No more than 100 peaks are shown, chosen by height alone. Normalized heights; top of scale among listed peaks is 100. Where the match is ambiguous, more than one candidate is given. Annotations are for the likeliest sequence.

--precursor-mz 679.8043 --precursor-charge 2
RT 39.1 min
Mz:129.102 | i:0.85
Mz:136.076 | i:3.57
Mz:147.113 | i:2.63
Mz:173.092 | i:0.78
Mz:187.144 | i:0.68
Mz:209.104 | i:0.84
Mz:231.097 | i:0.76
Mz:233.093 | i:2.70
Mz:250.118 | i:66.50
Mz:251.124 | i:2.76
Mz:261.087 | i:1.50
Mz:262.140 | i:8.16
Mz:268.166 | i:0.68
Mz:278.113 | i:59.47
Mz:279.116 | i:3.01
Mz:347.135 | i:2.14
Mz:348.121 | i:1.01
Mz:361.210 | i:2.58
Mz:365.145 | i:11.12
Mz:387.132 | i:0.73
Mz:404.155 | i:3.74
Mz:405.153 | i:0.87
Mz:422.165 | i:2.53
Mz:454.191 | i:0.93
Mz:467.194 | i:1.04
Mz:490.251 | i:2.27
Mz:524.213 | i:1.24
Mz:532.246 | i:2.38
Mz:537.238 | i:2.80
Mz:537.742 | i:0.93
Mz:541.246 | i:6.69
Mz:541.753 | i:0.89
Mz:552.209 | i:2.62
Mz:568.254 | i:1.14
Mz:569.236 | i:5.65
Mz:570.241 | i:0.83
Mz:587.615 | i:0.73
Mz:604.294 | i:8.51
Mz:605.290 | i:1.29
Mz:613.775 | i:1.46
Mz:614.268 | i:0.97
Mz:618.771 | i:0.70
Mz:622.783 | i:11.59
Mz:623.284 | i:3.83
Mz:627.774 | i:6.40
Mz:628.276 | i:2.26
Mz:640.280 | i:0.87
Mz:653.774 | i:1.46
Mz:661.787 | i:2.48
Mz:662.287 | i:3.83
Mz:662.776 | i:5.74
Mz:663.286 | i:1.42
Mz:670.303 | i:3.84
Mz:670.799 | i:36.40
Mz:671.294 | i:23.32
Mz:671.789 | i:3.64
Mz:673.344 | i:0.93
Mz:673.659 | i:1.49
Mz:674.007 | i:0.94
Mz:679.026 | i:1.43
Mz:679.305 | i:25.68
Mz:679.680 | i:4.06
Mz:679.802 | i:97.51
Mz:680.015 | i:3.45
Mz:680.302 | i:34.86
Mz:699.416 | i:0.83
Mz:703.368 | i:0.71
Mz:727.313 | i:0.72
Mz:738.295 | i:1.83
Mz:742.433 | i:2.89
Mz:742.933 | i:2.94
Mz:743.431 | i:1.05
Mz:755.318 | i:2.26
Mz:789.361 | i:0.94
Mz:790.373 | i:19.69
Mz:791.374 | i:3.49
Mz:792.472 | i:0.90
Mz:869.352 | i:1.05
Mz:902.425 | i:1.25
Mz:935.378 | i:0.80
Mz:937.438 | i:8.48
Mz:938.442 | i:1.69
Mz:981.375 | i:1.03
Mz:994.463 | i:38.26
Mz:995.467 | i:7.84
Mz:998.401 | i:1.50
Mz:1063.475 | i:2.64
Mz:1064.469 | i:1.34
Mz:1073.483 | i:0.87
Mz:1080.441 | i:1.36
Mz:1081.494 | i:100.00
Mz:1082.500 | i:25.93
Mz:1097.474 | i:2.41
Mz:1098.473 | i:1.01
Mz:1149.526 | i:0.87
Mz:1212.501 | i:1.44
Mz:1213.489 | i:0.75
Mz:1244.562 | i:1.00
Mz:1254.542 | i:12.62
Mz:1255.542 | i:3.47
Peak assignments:
129.10 y1-H2O
136.08 immonium Y
147.11 y1
250.12 a2
251.12 a2 iso1
261.09 b2-NH3
262.14 y2
278.11 b2
279.12 b2 iso1
347.14 b3-H2O
348.12 b3-NH3
361.21 y3
365.15 b3
404.16 b4-H2O
422.17 b4
490.25 y4
532.25 y9-H2O++
541.25 y9++
552.21 b5-NH3
569.24 b5
570.24 b5 iso1
604.29 y5
613.78 y10-H2O++
614.27 y10-NH3++
622.78 y10++
623.28 y10++ iso1
670.80 precursor-H2O++
671.29 precursor-H2O++ iso1
679.80 precursor++
680.30 precursor++ iso1
738.30 b6-NH3
755.32 b6
790.37 y6
791.37 y6 iso1
869.35 b7
937.44 y7
938.44 y7 iso1
981.38 b8-NH3
994.46 y8
995.47 y8 iso1
998.40 b8
1063.48 y9-H2O
1064.47 y9-H2O iso1
1080.44 b9-NH3
1081.49 y9
1082.50 y9 iso1
1097.47 b9
1098.47 b9 iso1
1212.50 b10
1244.56 y10
Potential peptides:
1. NYSGFWNEVDK, 0.99
PTMs: none
Monoisotopic mass: 1357.5939 Da
Share of listed intensity explained: 84%
Bonds covered: 10 of 10
Precursor neutral mass: 1357.594 Da
Stretches of unproven order: none

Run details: Sample details: run type: standard. Peptide fragmentation: HCD. No biological sample was used; the peptides were synthesised.